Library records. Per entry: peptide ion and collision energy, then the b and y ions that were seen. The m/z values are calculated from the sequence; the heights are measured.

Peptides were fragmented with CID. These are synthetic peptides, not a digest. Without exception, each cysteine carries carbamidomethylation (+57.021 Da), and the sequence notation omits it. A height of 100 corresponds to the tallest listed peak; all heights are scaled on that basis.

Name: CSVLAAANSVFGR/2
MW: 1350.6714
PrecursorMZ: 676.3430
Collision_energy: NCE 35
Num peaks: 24
232.140 15 y2
248.070 6 b2
347.138 43 b3
375.698 1 y7++
379.209 38 y3
446.735 1 y9++
460.222 22 b4
478.277 16 y4
503.277 9 y10++
531.260 22 b5
552.812 6 y11++
565.309 21 y5
596.328 2 y12++
602.297 25 b6
750.389 63 y7
787.377 10 b8
821.426 100 y8
874.409 15 b9
892.464 85 y9
973.477 15 b10
1005.548 54 y10
1104.616 12 y11
1120.546 14 b11
1177.567 3 b12

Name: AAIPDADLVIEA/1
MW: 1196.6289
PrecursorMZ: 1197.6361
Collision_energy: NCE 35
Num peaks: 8
468.245 4 b5
654.309 11 b7
767.393 15 b8
866.462 100 b9
942.478 34 y9
979.546 63 b10
1055.562 8 y10
1108.589 61 b11

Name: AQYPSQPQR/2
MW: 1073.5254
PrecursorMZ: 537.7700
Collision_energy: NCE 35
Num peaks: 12
200.103 29 b2
356.690 1 y6++
363.166 38 b3
400.230 20 y3
438.222 46 y7++
502.251 1 y8++
528.289 6 y4
615.321 3 y5
675.310 13 b6
712.374 100 y6
875.437 51 y7
900.421 2 b8

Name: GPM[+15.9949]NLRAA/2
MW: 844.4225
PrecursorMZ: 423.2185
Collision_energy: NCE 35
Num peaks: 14
155.081 15 b2
161.092 15 y2
302.117 20 b3
317.193 90 y3
343.176 35 b6++
346.181 70 y6++
378.695 75 b7++
394.708 70 y7++
416.160 30 b4
430.277 20 y4
529.244 15 b5
544.320 100 y5
685.345 25 b6
691.356 45 y6

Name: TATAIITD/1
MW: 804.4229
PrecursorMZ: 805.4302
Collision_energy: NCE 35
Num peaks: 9
274.140 1 b3
345.177 8 b4
348.177 1 y3
458.261 66 b5
461.261 7 y4
532.298 2 y5
571.345 100 b6
633.345 8 y6
672.393 52 b7

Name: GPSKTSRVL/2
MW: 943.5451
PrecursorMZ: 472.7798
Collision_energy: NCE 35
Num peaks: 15
155.081 5 b2
231.170 1 y2
242.114 13 b3
352.227 25 y6++
357.698 17 b7++
370.208 15 b4
387.271 14 y3
395.743 15 y7++
407.233 40 b8++
444.269 15 y8++
558.288 4 b6
575.351 100 y5
703.446 22 y6
714.389 3 b7
790.478 22 y7

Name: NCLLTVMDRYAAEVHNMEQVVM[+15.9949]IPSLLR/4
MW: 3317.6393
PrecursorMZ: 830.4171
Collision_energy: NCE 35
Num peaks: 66
275.081 1 b2
288.203 1 y2
293.190 4 y5++
349.732 2 y6++
388.165 2 b3
401.287 2 y3
423.249 4 y7++
472.784 9 y8++
488.319 3 y4
501.249 2 b4
522.318 3 y9++
552.270 2 b9++
561.629 1 y14+++
585.372 100 y5
586.347 34 y10++
591.952 2 b15+++
594.652 1 y15+++
602.297 1 b5
629.966 2 b16+++
633.802 3 b10++
637.666 1 y16+++
650.868 2 y11++
669.321 3 b11++
673.646 2 b17+++
685.024 2 y18+++
698.456 30 y6
701.365 3 b6
704.839 3 b12++
716.389 14 y12++
739.378 4 y19+++
759.347 88 b19+++
769.361 5 b13++
773.410 5 y13++
791.412 2 y20+++
792.370 43 b20+++
818.895 7 b14++
841.939 2 y14++
845.491 54 y7
873.434 6 y22+++
874.404 67 b22+++
887.424 3 b15++
891.474 3 y15++
906.457 5 y23+++
912.099 17 b23+++
940.140 11 y24+++
944.560 25 y8
947.432 4 b8
955.995 3 y16++
973.460 3 b25+++
977.834 13 y25+++
991.514 5 y17++
1009.966 9 b17++
1011.155 12 b26+++
1015.529 17 y26+++
1027.032 7 y18++
1043.628 5 y9
1048.850 6 b27+++
1074.487 26 b18++
1103.534 3 b9
1108.564 2 y19++
1138.516 98 b19++
1171.687 4 y10
1188.051 84 b20++
1237.585 24 b21++
1311.103 24 b22++
1367.645 11 b23++